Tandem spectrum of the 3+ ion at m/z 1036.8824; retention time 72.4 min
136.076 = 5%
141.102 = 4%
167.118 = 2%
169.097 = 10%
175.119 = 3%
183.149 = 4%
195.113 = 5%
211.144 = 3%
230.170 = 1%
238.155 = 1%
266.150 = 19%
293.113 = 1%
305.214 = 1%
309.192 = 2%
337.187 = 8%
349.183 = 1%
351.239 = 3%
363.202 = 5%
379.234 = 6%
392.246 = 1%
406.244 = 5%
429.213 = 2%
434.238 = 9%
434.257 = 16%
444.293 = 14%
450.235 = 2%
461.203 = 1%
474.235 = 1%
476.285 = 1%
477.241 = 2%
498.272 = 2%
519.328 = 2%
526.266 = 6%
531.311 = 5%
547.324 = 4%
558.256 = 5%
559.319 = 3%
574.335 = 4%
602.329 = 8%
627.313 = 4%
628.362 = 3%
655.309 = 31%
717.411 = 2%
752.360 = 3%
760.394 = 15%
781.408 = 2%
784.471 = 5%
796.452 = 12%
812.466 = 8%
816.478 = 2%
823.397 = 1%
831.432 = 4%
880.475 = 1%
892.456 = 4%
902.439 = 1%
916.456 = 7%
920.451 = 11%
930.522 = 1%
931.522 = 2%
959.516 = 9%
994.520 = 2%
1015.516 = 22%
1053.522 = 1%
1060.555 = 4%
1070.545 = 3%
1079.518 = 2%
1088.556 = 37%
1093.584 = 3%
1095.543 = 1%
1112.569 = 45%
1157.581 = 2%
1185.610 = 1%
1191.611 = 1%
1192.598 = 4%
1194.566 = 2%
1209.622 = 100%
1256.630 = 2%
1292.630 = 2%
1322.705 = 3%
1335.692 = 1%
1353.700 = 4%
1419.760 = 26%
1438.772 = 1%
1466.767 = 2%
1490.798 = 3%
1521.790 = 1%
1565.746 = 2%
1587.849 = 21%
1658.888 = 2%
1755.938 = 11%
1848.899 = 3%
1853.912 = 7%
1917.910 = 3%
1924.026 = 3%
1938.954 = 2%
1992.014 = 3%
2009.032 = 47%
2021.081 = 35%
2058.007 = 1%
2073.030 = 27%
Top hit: (+304.21)-EPPPAYEPPAPAPAPLPPPSAPSVQSSR - 99%
Calculated monoisotopic mass: 3107.6252 Da; Mass error: +0.0 ppm; Explained intensity: 70%; Bonds covered: 21 of 27; Protein: Secretory carrier-associated membrane protein (Scamp3, A6J6C4)
Peaks accounted for:
| m/z | ion |
|---|---|
| 1209.622 | y12 |
| 1112.569 | y11 |
| 1088.556 | b7 |
| 2021.081 | y21 |
| 655.309 | PPPAYE internal |
| 1419.760 | y14 |
| 1015.516 | y10 |
| 1587.849 | y16 |
| 266.150 | PPA internal |
| 434.257 | b1 |
| 760.394 | y7 |
| 796.452 | b5 |
| 1755.938 | y18 |
| 169.097 | PA internal |
| 434.238 | PPAPA internal |
| 959.516 | b6 |
| 337.187 | PAPA internal |
| 379.234 | PAPL internal |
| 526.266 | PPPAY internal |
| 195.113 | PP internal |
| 558.256 | PPAYE internal |
| 136.076 | Y immonium |
| 363.202 | PPPA internal |
| 531.311 | b2 |
| 141.102 | PA-CO internal |
| 831.432 | y8 |
| 547.324 | PAPAPL internal |
| 1353.700 | b10 |
| 183.149 | PL-CO internal |
| 1322.705 | y13 |
| 628.362 | b3 |
| 175.119 | y1 |
| 1924.026 | y20 |
| 1070.545 | b7-H2O |
| 1490.798 | y15 |
| 211.144 | PL internal |
| 167.118 | PP-CO internal |
| 931.522 | a6 |
| 1658.888 | y17 |
| 477.241 | y4 |
| 450.235 | PPPSA internal |
| 429.213 | PPAY internal |
| 1095.543 | y11-NH3 |
| 1191.611 | y12-H2O |
| 1185.610 | b8 |
| 305.214 | tag ion |
| 476.285 | PAPLP internal |
| 1521.790 | b12 |
| 293.113 | YE internal |
| 461.203 | PAYE internal |
| 349.183 | y3 |
| 1335.692 | b10-H2O |

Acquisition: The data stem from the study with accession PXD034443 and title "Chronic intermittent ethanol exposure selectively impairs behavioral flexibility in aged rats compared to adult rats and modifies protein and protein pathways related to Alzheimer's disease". Biological source: Rattus norvegicus. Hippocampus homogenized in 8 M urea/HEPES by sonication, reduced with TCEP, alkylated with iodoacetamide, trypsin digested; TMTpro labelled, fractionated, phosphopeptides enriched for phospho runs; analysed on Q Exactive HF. The sample: material: hippocampus; time: young adult (8 weeks old at start); tmt mix: ethanol gavage and water gavage rats; fraction: 17. Digested with trypsin. Instrument used: Q Exactive HF.